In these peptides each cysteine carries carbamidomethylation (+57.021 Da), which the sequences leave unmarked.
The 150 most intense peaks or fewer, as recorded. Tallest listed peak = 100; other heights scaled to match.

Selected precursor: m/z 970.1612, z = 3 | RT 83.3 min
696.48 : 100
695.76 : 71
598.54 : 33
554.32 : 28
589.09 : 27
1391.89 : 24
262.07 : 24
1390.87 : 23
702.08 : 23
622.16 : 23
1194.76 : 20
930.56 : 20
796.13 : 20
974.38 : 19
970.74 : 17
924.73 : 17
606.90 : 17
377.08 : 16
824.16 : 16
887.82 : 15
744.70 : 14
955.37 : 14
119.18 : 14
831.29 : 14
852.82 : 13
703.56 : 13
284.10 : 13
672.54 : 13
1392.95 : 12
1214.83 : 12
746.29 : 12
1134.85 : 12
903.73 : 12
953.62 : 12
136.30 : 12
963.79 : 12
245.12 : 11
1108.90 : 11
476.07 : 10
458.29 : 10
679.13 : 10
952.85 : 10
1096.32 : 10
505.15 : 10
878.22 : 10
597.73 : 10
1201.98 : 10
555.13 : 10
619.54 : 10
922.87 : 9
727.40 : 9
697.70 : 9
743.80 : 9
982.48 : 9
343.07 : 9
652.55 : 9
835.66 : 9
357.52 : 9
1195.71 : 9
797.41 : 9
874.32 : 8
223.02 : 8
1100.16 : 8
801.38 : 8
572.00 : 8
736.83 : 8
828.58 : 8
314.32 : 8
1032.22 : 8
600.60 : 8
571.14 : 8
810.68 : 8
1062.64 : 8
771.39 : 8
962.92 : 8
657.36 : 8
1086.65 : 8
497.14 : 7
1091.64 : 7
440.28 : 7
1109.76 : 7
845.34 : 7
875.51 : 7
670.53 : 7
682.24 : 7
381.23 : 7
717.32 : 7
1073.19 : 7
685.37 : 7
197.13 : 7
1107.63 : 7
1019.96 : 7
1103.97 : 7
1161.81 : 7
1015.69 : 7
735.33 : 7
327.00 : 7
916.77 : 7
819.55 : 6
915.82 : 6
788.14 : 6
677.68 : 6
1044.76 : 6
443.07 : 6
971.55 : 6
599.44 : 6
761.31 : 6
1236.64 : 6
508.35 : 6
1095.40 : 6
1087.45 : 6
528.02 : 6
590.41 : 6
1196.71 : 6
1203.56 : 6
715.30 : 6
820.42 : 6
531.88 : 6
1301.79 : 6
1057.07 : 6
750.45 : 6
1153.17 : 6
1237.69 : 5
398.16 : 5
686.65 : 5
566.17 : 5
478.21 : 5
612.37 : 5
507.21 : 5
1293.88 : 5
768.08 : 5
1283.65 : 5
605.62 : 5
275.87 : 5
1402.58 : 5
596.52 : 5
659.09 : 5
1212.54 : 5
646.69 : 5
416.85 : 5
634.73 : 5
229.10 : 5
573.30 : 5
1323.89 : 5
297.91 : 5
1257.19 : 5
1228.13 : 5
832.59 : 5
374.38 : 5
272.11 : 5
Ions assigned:
- 715.30: y_7
- 1107.63: y_11
- 554.32: y_11^2
- 1194.76: y_12 +S
- 1390.87: y_14 +PV
- 695.76: y_14^2
- 796.13: y_16^2 +TV
- 924.73: y_18^2 +EQ
- 974.38: y_19^2 +V
- 377.08: b_3 +TCD
- 831.29: b_7-H2O
- 262.07: y_2 or b_2
- 1195.71: y_12 M+1
- 1391.89: y_14 M+1
Proposed peptides:
* TCDETIELVEQTVPVSPASHGLVLASR (confidence 0.90)
Mods: only the fixed ones | Chemical formula: C124H206N34O44S | Monoisotopic mass: 2907.4648 Da | Share of listed intensity explained: 19% | Backbone bonds with an ion: 8 of 26 | Order taken from the database: T1-D3, E4-L8, E10-Q11, T12-V13, P14-V15, P17-H20, G21-R27

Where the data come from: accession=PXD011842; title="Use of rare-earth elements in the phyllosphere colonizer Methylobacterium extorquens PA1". This one is from Methylorubrum extorquens PA1. Sample conditions: strain: PA1; material: bacterial cells. enzyme=trypsin. Fragmentation by HCD; spectra measured on Orbitrap Fusion. Fragment tolerance: 0.5 m/z.